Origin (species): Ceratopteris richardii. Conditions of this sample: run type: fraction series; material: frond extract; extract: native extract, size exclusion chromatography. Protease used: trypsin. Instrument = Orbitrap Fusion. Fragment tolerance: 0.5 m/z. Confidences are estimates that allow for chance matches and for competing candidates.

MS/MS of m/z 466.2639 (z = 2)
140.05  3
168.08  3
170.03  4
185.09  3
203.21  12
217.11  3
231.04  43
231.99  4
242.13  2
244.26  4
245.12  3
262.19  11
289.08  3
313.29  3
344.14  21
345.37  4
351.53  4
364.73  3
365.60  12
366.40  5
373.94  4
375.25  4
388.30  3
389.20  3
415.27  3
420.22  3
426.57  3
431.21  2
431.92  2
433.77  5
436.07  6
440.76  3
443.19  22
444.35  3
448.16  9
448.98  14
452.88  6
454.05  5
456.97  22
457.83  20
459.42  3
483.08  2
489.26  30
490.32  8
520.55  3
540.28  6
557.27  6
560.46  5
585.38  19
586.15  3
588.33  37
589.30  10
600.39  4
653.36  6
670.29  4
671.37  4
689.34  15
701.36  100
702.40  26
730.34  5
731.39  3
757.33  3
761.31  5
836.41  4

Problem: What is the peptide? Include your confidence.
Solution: TELVNLSR, confident, 99%

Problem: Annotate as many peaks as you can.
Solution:
a2	203.21
b2	231.04
y2	262.19
b3	344.14
y3	375.25
b4	443.19
b4 M+1	444.35
y4	489.26
y4 M+1	490.32
b5-NH3	540.28
b5	557.27
y5	588.33
y5 M+1	589.30
b6-NH3	653.36
b6	670.29
y6	701.36
y6 M+1	702.40
b7	757.33

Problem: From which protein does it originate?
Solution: Translation elongation factor EF1B beta/delta subunit guanine nucleotide exchange domain-containing protein (KP509_32G024000, A0A8T2QT91), residues 50 to 57.

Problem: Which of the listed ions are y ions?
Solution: y2, y3, y4, y5 and y6.

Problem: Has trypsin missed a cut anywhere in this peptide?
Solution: None present.

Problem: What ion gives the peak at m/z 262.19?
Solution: m/z 262.19 is identified as y2, representing the last 2 residues (SR), charge 1+.